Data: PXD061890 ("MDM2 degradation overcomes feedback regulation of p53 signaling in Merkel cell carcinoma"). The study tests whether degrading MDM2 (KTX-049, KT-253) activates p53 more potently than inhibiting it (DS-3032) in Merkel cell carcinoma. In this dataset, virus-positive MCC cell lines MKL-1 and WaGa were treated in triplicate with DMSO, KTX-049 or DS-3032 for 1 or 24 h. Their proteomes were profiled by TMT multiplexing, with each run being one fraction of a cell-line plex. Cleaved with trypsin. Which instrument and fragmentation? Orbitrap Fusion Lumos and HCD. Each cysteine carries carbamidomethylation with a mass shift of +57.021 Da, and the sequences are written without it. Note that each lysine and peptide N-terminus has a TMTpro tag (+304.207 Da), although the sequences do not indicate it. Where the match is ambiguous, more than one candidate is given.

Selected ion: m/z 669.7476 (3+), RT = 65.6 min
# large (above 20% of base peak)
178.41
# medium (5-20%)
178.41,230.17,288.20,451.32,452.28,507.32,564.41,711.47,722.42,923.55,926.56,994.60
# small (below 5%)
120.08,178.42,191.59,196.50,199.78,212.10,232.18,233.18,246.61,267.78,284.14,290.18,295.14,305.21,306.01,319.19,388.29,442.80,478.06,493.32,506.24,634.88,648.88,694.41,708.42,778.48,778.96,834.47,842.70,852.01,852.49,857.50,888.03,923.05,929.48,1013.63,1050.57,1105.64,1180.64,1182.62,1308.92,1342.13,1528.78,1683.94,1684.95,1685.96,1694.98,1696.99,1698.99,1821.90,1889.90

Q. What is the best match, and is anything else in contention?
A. FKEPWFLK [firm]

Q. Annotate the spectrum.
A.
  120.08 imm(F)
  305.21 intact tag
  442.80 b2^2
  451.32 y1
  452.28 b1
  507.32 b3^2
  564.41 y2
  648.88 b5^2
  711.47 y3
  722.42 b6^2
  778.48 y7^2
  778.96 b7^2
  994.60 y5
  1013.63 b3
  1105.64 y6-H2O

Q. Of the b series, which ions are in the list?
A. b1, b2, b3, b5, b6 and b7.

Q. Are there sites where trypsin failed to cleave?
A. Yes, 1: after K2.

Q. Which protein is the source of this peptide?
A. Zinc finger protein 516 (ZNF516, Q92618), residues 285 to 292 (other genes whose proteins hold it: 3).

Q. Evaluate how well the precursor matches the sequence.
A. Taking 669.7464 as the calculated m/z, the error equals +1.7 ppm.